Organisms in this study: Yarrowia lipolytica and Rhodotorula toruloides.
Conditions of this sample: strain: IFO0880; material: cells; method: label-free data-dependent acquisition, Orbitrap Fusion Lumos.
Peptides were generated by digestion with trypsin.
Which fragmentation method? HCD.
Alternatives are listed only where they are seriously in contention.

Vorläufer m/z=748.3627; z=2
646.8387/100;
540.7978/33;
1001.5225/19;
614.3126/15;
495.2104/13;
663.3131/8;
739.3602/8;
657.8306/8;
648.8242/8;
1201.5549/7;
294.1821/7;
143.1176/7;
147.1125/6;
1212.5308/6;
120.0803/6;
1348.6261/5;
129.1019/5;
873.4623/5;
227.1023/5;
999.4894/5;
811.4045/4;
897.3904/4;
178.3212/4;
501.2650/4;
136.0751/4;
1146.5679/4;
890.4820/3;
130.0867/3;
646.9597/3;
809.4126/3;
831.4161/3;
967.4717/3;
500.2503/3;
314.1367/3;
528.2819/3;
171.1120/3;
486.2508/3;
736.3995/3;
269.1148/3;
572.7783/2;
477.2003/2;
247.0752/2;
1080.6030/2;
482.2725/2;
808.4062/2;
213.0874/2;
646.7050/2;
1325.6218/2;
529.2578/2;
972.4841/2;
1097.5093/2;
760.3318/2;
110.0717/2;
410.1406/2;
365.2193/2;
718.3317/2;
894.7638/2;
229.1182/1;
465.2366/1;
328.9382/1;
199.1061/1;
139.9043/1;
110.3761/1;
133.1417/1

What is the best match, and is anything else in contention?
1. GILDSLHHQPESY: 0.99

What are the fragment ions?
1001.52 b9; 614.31 b11^2+; 495.21 y4; 663.31 y11^2+; 739.36 parent-18^2+; 657.83 b12^2+; 648.82 b12-18^2+; 143.12 a2; 1212.53 y10; 873.46 b8; 897.39 y7; 501.27 b9^2+; 136.08 immonium Y; 314.14 PES internal; 171.11 b2; 736.40 b7; 269.11 y2; 477.20 y4-18; 1325.62 y11; 1097.51 y9; 760.33 y6; 110.07 immonium H

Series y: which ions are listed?
y2, y4, y6, y7, y9, y10 and y11.

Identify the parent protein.
FGENESH: predicted gene_10.64 protein (FGENESH: predicted gene_10.64, A0A0K3CQA6, Rhodotorula toruloides), residues 2 to 14; the same sequence is also encoded elsewhere (other genes: 3).

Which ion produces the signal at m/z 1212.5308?
The ion observed at m/z 1212.5308 is y10. It represents the last 10 residues (DSLHHQPESY), charge 1+.

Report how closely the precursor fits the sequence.
Using the theoretical m/z of 748.3624, one obtains an error of +0.4 ppm.